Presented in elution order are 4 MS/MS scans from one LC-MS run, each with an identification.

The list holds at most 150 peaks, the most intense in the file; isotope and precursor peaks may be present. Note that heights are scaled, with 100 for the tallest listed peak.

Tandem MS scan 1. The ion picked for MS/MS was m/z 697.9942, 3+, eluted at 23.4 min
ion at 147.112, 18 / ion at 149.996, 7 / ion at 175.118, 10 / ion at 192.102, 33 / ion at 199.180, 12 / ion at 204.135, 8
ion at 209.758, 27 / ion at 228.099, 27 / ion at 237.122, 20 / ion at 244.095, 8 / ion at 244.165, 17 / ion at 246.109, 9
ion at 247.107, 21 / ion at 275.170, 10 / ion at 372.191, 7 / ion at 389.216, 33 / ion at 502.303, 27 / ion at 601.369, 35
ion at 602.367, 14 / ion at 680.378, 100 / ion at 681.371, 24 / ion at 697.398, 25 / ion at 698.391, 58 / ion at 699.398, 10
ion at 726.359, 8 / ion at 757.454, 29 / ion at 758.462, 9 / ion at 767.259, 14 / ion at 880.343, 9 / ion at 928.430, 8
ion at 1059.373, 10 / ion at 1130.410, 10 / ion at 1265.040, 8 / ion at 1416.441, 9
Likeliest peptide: SSAINEEDGSSEEGVVINAGK
How sure: 90%
Alternative assignments: none found
Fragment ions: 147.112 is y1 | 204.135 is y2 | 228.099 is b3-H2O | 246.109 is b3 | 275.170 is y3 | 372.191 is y4-NH3 | 389.216 is y4 | 502.303 is y5 | 601.369 is y6 | 602.367 is y6 isotope | 757.454 is y8 | 758.462 is y8 isotope

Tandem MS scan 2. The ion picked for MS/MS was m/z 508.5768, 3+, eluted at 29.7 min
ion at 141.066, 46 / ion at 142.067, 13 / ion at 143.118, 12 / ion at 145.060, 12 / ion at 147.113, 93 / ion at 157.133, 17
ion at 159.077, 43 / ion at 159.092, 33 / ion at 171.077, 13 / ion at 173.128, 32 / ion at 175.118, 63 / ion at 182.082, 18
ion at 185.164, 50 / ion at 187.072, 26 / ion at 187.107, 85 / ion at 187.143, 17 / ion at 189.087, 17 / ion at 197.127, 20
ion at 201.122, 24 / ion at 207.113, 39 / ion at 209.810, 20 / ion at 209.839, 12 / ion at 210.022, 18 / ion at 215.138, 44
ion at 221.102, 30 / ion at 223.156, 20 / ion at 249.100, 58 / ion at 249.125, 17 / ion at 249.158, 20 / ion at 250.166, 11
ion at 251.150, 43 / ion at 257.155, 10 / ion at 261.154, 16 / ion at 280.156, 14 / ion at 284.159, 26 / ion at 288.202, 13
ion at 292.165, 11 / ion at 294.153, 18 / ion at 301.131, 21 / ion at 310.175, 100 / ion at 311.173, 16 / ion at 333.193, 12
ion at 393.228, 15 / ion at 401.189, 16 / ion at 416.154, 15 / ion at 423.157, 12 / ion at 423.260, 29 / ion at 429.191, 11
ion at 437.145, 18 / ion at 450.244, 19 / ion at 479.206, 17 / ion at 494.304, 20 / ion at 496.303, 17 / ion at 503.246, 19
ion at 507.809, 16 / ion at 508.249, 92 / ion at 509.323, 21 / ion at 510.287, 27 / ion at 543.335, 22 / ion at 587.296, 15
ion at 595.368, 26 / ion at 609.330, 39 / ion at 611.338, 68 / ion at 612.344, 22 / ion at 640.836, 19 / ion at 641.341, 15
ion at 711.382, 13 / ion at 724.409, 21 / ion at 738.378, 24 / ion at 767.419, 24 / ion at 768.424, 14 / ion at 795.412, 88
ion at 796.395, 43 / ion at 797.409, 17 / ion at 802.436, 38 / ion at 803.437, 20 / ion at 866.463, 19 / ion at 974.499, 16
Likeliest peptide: GESFESYEVAHLR
How sure: 90%
Alternative assignments: none found
Fragment ions: 159.077 is a2 | 175.118 is y1 | 187.072 is b2 | 288.202 is y2 | 496.303 is y4 | 595.368 is y5 | 724.409 is y6 | 974.499 is y8

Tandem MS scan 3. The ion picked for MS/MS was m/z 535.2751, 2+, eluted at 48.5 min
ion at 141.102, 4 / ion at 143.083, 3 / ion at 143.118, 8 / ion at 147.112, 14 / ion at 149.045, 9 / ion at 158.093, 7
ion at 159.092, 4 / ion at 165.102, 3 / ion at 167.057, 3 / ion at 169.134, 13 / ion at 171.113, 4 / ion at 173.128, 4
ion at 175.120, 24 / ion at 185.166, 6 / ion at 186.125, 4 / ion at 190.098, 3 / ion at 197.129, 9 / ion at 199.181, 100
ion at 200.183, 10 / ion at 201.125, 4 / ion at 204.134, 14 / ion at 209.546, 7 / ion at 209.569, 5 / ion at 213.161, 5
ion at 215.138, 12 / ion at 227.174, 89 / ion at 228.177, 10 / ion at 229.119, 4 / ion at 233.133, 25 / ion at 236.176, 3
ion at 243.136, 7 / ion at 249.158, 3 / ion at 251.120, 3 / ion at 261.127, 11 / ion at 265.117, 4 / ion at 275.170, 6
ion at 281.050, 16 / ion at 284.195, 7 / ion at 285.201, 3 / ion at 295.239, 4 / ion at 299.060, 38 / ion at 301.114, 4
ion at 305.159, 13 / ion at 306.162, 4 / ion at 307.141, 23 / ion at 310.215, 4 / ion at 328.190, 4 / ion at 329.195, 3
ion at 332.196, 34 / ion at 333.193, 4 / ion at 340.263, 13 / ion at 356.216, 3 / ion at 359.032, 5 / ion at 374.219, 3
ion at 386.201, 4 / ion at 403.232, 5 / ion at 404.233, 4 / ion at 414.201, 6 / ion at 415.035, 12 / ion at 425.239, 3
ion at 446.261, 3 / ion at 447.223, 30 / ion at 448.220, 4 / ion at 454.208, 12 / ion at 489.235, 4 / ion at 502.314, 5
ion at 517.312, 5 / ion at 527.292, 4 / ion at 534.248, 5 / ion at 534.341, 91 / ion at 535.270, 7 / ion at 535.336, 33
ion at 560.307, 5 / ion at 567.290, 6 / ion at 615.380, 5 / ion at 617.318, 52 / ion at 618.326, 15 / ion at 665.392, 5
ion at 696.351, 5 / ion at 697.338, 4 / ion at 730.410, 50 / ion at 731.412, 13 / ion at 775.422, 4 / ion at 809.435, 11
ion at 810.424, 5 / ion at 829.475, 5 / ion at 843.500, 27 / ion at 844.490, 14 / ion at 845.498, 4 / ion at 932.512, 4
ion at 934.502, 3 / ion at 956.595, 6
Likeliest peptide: M(ox)LLELFC(cam)K
How sure: 90%
Alternative assignments: none found
Fragment ions: 147.112 is y1 | 197.129 is b2-CH4SO | 233.133 is a2 | 261.127 is b2 | 307.141 is y2 | 454.208 is y3 | 535.270 is precursor 2+ | 567.290 is y4 | 696.351 is y5 | 809.435 is y6

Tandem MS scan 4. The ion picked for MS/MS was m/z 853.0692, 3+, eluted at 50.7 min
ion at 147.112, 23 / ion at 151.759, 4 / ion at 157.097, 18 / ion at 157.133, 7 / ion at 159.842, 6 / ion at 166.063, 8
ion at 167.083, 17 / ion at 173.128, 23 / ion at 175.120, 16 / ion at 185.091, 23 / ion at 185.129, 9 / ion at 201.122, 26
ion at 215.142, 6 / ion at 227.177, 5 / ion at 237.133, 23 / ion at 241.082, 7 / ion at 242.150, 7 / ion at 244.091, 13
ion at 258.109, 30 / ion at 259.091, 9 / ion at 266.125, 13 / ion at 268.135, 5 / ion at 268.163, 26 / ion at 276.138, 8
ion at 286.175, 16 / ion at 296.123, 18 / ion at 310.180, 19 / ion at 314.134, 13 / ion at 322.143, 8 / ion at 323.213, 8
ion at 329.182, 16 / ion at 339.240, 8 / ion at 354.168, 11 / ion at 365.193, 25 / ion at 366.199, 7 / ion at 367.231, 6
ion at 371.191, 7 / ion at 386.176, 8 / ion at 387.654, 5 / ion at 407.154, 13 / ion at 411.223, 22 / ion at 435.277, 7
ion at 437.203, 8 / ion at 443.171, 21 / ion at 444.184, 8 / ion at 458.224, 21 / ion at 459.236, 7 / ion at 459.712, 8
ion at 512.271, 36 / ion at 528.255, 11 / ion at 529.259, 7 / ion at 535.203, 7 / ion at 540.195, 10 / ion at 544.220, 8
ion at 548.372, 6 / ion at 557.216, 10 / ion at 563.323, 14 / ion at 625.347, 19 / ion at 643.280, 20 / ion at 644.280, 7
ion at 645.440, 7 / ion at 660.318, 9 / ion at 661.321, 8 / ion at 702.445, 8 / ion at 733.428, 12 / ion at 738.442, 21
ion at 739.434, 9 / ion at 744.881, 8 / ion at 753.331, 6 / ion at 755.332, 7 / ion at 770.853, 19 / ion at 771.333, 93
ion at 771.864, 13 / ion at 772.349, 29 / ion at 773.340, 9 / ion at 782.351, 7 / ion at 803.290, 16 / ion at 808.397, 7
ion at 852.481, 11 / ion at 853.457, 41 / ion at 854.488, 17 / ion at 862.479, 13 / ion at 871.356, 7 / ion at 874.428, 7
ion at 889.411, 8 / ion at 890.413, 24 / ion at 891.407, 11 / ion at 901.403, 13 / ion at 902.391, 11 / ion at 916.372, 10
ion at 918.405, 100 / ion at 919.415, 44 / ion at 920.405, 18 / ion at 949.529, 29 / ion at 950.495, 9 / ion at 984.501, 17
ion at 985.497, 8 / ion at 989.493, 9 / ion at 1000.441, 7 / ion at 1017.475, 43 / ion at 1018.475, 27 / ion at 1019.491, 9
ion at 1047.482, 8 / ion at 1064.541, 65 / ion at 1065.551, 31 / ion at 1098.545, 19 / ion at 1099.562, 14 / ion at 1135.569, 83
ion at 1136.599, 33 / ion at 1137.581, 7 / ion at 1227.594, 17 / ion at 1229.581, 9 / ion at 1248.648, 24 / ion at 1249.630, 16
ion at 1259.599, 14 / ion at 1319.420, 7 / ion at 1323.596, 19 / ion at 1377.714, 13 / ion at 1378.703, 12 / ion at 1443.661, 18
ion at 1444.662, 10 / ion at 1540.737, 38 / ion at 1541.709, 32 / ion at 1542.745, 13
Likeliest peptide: VHQYDQFVPSEENMDLLTTYK
How sure: 99%
Alternative assignments: none found
Fragment ions: 147.112 is y1 | 237.133 is b2 | 296.123 is int PSE-H2O | 310.180 is y2 | 314.134 is int PSE | 322.143 is b5 2+ | 365.193 is b3 | 366.199 is b3 isotope | 386.176 is b6 2+ | 407.154 is int QYD | 411.223 is y3 | 459.712 is b7 2+ | 512.271 is y4 | 528.255 is b4 | 529.259 is b4 isotope | 557.216 is int PSEEN | 625.347 is y5 | 643.280 is b5 | 644.280 is b5 isotope | 738.442 is y6 | 753.331 is b6-H2O | 770.853 is y13 2+ | 771.333 is b6 | 890.413 is a7 | 918.405 is b7 | 919.415 is b7 isotope | 984.501 is y8 | 985.497 is y8 isotope | 1000.441 is b8-NH3 | 1017.475 is b8 | 1018.475 is b8 isotope | 1098.545 is y9 | 1227.594 is y10 | 1229.581 is y20 2+ | 1443.661 is y12 | 1444.662 is y12 isotope | 1540.737 is y13

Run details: The biological source of the sample is Homo sapiens. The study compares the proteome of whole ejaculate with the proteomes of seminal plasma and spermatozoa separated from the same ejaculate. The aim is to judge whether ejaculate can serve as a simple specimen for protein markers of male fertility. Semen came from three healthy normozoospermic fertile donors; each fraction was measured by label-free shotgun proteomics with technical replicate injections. Recorded for this sample: material: spermatozoa; clinical group: healthy normozoospermic fertile. Digestion protease: trypsin. Source instrument: Q Exactive HF.